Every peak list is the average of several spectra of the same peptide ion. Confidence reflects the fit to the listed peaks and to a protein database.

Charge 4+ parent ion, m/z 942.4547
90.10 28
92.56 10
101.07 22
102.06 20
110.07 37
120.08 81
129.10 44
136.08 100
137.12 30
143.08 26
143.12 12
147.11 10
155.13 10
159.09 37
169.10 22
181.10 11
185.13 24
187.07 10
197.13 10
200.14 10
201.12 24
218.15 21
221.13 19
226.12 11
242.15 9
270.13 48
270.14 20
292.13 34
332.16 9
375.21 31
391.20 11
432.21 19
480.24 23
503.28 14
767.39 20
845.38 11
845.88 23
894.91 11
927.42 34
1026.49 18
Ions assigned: 147.11 [y1] | 218.15 [y2] | 503.28 [y5] | 391.20 [b3] | 129.10 [y1-H2O] | 200.14 [y2-H2O] | 201.12 [y2-NH3] | 270.14 [internal PAT] | 101.07 [Q immonium] | 102.06 [E immonium] | 120.08 [F immonium] | 136.08 [Y immonium]
Rank 1: N[+0.9840]FKEGSDIEAGVSLYQIDPATYQATYDSAKGDLAK
Confidence: uncertain

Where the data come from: The origin of the sample is Escherichia coli. Ion dissociation was performed by HCD.